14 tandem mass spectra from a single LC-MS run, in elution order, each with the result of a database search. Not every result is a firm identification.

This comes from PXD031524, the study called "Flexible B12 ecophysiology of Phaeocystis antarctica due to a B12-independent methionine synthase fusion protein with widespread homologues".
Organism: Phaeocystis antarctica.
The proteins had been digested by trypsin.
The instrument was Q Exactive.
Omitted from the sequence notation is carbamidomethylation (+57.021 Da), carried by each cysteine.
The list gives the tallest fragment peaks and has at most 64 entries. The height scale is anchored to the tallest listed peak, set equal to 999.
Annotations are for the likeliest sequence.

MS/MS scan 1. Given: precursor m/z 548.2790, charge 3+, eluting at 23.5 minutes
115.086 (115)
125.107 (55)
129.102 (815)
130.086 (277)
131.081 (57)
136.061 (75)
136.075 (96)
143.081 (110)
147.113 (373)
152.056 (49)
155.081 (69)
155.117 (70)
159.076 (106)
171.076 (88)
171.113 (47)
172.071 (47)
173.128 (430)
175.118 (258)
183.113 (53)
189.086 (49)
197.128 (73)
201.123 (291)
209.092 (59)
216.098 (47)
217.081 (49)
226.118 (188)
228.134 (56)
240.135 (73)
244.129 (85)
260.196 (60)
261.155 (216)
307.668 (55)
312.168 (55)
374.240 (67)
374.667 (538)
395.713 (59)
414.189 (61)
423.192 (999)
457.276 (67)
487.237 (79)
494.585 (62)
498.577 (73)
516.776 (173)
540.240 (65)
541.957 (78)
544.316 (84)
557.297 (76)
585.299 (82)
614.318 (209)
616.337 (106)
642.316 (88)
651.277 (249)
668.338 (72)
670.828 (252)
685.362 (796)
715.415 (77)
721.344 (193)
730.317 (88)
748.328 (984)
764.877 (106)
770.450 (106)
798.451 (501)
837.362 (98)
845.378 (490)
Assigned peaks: y1 (147.113), y2 (261.155), y2(2+) (131.081), y3 (374.240), y5 (616.337), y6 (715.415), y10(2+) (585.299), y12(2+) (642.316), y13(2+) (670.828), y14(2+) (721.344), y15(2+) (764.877), b2 (201.123), y1-H2O (129.102), y1-NH3 (130.086), y2-NH3 (244.129), b2-H2O (183.113), a2 (173.128), int. GGG (172.071), int. TGG (216.098)
Top candidate: LSTGGGTSEHVNQLNK with an M+1 precursor [near certain]
Residues the ladder does not order: T7-H10, N12-Q13

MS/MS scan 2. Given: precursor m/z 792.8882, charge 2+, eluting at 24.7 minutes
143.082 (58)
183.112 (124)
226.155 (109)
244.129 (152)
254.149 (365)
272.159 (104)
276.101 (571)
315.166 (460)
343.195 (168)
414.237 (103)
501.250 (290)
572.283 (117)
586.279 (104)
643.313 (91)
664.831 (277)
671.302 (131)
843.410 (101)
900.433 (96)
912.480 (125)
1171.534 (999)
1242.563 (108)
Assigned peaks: y2 (276.101), y4 (501.250), y5 (572.283), y6 (643.313), y8 (843.410), y9 (900.433), y12 (1171.534), y12(2+) (586.279), y13 (1242.563), b3 (272.159), b4 (343.195), b5 (414.237), b2-H2O (183.112), b3-H2O (254.149), int. AA (143.082), int. PK (226.155), int. TAA (244.129), int. TAAA (315.166)
Top candidate: VTAAAPSSGEAAAPKPC [near certain]
Error: +0.3 ppm | Residues the ladder does not order: V1-A3, P6-S8, E10-A11, P14-K15, P16-C17

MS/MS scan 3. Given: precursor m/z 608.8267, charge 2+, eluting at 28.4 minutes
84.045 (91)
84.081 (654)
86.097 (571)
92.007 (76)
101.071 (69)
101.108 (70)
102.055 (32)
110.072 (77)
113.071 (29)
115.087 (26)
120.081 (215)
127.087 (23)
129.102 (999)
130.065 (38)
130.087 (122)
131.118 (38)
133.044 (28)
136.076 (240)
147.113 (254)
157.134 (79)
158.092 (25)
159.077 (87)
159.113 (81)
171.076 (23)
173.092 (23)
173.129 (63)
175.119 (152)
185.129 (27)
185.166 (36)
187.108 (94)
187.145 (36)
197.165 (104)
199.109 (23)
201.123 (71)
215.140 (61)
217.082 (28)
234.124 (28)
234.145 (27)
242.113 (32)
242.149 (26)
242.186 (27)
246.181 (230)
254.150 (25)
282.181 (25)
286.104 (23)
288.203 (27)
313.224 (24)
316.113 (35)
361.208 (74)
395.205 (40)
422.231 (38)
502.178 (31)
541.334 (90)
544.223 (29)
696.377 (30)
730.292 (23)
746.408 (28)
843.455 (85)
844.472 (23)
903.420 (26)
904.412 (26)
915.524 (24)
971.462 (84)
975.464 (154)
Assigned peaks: none made
Top candidate: no confident match

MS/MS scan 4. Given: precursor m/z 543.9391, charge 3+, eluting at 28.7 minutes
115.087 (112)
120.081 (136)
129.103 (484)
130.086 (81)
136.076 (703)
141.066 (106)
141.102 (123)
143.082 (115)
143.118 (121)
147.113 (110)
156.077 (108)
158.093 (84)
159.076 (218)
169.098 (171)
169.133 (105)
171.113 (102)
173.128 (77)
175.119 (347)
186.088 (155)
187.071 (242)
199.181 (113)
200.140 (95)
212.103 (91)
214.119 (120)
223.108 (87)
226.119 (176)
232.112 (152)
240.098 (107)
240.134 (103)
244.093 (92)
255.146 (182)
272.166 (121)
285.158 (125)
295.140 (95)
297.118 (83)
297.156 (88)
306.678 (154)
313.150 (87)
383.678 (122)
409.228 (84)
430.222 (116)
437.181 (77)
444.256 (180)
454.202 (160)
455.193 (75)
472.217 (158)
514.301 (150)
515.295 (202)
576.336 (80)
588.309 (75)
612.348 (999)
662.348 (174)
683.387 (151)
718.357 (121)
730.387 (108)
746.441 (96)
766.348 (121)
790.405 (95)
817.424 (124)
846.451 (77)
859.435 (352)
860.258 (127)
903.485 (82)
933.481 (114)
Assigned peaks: y1 (175.119), y4 (444.256), y5 (515.295), y6 (612.348), y6(2+) (306.678), y7 (683.387), y8 (846.451), y9 (933.481), b5 (472.217), y1-NH3 (158.093), y2-NH3 (255.146), y4-NH3(2+) (214.119), b2-NH3 (240.098), b3-NH3 (297.118), b5-H2O (454.202), b5-NH3 (455.193), b8-H2O (766.348), int. AS-H2O (141.066), int. AP-CO (141.102), int. AS (159.076), int. AP (169.098), int. QG (186.088), int. PQ (226.119), int. APA (240.134), int. SPQ-H2O (295.140), int. SPQ (313.150), Y immonium (136.076)
Top candidate: QQGASPQSYAPATAPR [near certain]
Error: +2.9 ppm | Residues the ladder does not order: Q1-S5, P6-Q7, T13-P15

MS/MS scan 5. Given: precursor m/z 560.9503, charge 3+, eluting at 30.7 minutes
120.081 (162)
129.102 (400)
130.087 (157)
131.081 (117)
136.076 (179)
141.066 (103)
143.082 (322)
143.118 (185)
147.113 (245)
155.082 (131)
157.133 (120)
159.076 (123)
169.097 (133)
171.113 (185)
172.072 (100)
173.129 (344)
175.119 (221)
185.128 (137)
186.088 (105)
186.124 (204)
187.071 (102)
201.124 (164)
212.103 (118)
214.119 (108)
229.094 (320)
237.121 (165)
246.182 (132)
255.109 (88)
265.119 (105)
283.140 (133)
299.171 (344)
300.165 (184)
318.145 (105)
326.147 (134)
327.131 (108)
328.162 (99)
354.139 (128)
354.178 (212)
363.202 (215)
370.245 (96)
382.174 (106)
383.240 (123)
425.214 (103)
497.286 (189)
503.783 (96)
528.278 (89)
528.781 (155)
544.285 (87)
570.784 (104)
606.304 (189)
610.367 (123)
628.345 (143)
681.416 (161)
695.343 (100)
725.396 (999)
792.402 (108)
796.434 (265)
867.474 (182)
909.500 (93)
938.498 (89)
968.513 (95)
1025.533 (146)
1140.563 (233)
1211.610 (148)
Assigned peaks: none made
Top candidate: unassigned

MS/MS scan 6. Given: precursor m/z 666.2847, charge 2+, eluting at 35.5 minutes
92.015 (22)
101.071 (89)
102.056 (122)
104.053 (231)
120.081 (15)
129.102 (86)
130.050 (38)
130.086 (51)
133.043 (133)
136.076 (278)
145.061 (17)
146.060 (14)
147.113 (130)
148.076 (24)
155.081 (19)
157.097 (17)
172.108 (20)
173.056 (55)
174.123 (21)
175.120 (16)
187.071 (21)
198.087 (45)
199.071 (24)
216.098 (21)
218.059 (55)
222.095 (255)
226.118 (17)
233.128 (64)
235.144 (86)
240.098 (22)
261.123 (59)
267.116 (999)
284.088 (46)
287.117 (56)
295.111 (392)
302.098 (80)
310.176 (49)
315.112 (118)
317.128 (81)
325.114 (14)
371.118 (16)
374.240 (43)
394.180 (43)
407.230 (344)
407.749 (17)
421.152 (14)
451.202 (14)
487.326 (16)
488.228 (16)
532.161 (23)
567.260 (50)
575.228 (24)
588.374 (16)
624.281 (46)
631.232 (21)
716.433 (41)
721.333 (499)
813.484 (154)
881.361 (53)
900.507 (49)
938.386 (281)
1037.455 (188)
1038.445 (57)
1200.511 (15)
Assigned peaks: y1 (147.113), y2 (310.176), y3 (407.230), y4 (567.260), y5 (624.281), y6 (721.333), y7 (881.361), y8 (938.386), y9 (1037.455), y10 (1200.511), b2 (295.111), b3 (394.180), b4 (451.202), y1-H2O (129.102), y1-NH3 (130.086), a2 (267.116), int. PG (155.081), int. VG (157.097), int. GC (218.059), int. PY-CO (233.128), int. PY (261.123), int. GCP (315.112), int. VGC (317.128), int. CPY (421.152), int. PGCPY (575.228), M immonium (104.053), C(cam) immonium (133.043), Y immonium (136.076)
Top candidate: MYVGCPGCPYK [likely]

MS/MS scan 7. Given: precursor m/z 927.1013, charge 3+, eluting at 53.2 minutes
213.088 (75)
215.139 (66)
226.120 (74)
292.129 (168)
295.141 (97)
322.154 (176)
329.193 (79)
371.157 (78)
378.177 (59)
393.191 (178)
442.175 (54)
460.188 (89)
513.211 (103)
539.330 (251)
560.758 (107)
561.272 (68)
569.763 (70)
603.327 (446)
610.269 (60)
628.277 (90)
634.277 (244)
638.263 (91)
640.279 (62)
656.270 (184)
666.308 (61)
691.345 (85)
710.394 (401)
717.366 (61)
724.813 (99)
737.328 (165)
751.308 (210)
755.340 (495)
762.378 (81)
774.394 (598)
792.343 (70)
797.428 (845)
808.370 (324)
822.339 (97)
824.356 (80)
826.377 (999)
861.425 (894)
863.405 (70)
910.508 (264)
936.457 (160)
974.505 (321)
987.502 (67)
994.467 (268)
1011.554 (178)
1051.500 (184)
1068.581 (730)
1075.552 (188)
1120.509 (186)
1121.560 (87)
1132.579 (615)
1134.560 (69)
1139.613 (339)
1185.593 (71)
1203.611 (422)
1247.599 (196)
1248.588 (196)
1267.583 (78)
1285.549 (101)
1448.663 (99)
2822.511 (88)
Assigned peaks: y2 (322.154), y3 (393.191), y5 (603.327), y6 (717.366), y7 (774.394), y8 (861.425), y9 (974.505), y10 (1075.552), y11 (1132.579), y12 (1203.611), b5 (640.279), b12 (1285.549), b13(2+) (724.813), b15(2+) (824.356), y3-CH4SO (329.193), y5-CH4SO (539.330), y7-CH4SO (710.394), y8-CH4SO (797.428), y9-CH4SO (910.508), y10-CH4SO (1011.554), y11-CH4SO (1068.581), y12-CH4SO (1139.613), y12-H2O (1185.593), b12-H2O(2+) (634.277), a2 (215.139), int. PAG (226.120)
Top candidate: EIMEHVAPAGSM[Dioxidation]YQAGTLSGNPLAM[Oxidation]R [likely]

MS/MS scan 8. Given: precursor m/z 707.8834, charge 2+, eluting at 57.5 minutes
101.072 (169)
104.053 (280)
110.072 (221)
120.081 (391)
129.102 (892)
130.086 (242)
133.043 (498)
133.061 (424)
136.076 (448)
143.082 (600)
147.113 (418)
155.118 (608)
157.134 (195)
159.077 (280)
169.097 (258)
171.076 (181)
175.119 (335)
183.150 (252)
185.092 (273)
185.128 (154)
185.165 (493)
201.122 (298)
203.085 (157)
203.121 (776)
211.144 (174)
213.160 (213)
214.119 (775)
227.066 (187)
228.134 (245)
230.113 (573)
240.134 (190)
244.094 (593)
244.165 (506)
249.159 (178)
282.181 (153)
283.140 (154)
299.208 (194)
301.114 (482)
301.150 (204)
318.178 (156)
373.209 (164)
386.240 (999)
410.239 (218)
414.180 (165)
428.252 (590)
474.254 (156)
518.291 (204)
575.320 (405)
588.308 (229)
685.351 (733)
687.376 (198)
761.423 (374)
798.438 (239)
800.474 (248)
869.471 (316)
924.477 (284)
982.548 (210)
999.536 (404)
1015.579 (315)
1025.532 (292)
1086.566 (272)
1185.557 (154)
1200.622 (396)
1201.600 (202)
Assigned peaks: y1 (147.113), y4 (386.240), y7 (685.351), y8 (798.438), y9 (869.471), y10 (982.548), b2 (159.077), b3 (230.113), y1-H2O (129.102), y1-NH3 (130.086), y2-NH3 (201.122), y11-H2O(2+) (518.291), b5-H2O (414.180), int. PAA (240.134), int. AIP (282.181), M immonium (104.053)
Top candidate: SAAMALAIPSDPAAK with an M+1 precursor [very likely]
Residues the ladder does not order: S1-A2, M4-A5, P9-D11, P12-A14

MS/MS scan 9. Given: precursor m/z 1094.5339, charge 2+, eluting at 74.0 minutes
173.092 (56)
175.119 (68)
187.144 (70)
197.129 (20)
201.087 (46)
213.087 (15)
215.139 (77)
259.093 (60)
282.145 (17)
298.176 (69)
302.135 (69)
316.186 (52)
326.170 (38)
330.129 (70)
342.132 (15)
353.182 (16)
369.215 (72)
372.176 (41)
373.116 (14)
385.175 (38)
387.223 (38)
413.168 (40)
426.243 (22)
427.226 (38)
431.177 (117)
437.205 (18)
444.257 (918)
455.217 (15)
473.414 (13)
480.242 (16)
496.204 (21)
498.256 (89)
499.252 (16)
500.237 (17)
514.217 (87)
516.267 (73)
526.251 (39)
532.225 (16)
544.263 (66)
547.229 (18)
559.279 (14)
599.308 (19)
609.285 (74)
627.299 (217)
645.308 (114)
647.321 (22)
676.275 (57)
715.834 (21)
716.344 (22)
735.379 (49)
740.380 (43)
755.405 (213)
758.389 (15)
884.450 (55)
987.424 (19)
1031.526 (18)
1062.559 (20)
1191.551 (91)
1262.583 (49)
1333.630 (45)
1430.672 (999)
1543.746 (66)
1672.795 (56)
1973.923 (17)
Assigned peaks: none made
Top candidate: no reliable match

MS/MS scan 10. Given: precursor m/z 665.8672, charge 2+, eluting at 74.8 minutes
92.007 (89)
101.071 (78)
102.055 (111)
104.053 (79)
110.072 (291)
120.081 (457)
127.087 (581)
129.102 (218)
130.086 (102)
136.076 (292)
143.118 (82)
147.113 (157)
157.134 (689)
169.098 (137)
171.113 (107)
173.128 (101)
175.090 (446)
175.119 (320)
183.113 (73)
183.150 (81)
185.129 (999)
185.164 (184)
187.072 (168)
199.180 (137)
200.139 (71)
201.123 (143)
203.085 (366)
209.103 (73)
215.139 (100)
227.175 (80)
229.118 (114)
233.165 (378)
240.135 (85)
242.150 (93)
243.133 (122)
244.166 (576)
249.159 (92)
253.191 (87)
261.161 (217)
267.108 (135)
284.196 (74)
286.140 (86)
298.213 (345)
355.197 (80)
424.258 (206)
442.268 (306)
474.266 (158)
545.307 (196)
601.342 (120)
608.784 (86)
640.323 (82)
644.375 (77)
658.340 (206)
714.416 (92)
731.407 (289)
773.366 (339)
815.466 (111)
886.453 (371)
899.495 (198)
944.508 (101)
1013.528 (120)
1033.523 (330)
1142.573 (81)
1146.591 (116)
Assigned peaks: y1 (175.119), y7 (601.342), y8 (714.416), y9 (815.466), y10 (944.508), b2 (187.072), b3 (286.140), a1 (102.055)
Top candidate: EGVVETLAAAAAAR with an M+2 precursor [likely]

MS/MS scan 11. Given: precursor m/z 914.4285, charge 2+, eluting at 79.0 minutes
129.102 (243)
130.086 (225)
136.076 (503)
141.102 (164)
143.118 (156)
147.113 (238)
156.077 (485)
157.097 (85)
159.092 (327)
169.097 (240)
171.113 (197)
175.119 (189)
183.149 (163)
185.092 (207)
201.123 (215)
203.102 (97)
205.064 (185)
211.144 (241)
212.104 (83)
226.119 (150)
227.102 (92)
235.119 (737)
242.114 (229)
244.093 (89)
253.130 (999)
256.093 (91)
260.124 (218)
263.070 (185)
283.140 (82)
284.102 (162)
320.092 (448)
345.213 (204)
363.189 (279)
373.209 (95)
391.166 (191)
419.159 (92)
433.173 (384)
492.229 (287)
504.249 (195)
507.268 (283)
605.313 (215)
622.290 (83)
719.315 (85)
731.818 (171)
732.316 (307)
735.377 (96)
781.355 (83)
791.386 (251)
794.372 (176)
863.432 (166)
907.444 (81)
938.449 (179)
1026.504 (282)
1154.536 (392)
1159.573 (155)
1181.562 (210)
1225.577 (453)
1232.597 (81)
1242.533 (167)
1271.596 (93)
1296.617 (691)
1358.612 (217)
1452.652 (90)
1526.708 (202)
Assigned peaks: y1 (175.119), y4 (507.268), y5 (622.290), y6 (735.377), y7 (863.432), y8 (1026.504), y10 (1271.596), y11 (1358.612), y13 (1526.708), b2-NH3 (284.102), Y immonium (136.076), W immonium (159.092)
Top candidate: WNPASNMYQLDFQGR with an M+1 precursor [very likely]
Residues the ladder does not order: W1-N2, P3-A4, N6-M7, F12-G14

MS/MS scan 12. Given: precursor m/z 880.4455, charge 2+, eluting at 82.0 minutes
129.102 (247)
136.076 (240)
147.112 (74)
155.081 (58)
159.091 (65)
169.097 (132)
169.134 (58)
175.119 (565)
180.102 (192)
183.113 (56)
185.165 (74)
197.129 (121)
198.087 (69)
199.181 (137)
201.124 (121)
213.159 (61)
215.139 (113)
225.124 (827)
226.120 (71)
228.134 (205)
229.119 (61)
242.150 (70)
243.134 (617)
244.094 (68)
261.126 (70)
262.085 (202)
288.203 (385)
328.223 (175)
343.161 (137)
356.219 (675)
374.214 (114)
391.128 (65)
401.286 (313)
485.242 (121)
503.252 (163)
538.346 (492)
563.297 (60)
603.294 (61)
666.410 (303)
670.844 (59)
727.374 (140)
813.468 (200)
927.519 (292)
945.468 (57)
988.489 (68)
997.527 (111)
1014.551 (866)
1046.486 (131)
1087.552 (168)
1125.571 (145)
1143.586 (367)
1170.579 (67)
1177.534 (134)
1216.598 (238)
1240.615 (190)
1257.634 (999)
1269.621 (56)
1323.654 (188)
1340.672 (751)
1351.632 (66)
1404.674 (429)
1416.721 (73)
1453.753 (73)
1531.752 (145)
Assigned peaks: y1 (175.119), y9 (1087.552), y10 (1216.598), y12 (1416.721), y13 (1531.752), b2 (228.134), b3 (343.161), W immonium (159.091)
Top candidate: VQDSIEAANLWELDR with an M+1 precursor [likely]

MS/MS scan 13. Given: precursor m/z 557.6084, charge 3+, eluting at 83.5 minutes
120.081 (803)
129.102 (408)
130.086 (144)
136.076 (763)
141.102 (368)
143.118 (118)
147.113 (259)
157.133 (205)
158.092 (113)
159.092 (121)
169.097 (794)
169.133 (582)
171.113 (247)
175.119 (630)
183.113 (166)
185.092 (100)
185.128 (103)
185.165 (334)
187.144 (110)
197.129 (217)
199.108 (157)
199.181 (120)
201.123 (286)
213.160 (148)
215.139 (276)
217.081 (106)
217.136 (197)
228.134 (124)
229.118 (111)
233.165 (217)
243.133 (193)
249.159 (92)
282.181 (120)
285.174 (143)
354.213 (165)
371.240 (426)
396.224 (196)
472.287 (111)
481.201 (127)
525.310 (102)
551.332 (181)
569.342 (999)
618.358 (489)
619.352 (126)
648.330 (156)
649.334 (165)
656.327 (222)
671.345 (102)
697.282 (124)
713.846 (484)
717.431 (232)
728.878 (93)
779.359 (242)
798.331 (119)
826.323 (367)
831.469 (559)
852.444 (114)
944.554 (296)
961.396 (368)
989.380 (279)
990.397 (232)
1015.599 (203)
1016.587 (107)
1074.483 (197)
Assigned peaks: y1 (175.119), y3 (371.240), y4 (472.287), y5 (569.342), y5(2+) (285.174), y11(2+) (656.327), y12(2+) (713.846), y13(2+) (779.359), b6 (697.282), b7 (826.323), b8 (989.380), y1-NH3 (158.092), y3-NH3 (354.213), y4-NH3(2+) (228.134), y5-H2O (551.332), a2 (217.136), a7 (798.331), a8 (961.396), Y immonium (136.076)
Top candidate: LMDSIDEYIPTPVR plus a sodium ion in place of a proton (+21.982 Da), site not determined [very likely]

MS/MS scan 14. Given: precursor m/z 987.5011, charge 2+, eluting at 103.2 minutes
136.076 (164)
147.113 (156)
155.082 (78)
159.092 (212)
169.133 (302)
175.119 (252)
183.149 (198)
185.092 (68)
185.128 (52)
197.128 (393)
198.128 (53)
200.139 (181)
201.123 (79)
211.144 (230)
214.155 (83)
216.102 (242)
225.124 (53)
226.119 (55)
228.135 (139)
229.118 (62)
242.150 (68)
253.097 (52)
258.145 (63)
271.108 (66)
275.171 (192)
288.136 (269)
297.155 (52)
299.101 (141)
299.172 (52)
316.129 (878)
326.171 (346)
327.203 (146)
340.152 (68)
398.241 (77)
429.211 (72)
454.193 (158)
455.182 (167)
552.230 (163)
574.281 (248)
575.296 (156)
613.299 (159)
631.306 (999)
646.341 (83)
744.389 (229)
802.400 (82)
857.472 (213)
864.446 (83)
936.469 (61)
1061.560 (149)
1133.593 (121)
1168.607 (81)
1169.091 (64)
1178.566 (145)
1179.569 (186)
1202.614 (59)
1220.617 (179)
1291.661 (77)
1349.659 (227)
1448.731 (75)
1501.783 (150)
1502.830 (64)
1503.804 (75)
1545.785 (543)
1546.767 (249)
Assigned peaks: y1 (147.113), y6 (646.341), y8 (864.446), y11 (1178.566), y12 (1291.661), y14 (1501.783), b2 (242.150), y2-H2O (258.145), b2-NH3 (225.124), b3-NH3 (340.152), b4-H2O (454.193), b4-NH3 (455.182), b5-NH3 (552.230), a2 (214.155), y11 13C (1179.569)
Top candidate: QLDDPLLNEAFAAADLEK with an M+1 precursor [very likely]
Residues the ladder does not order: Q1-L2, P5-L6, N8-A10, F11-A12, A13-E17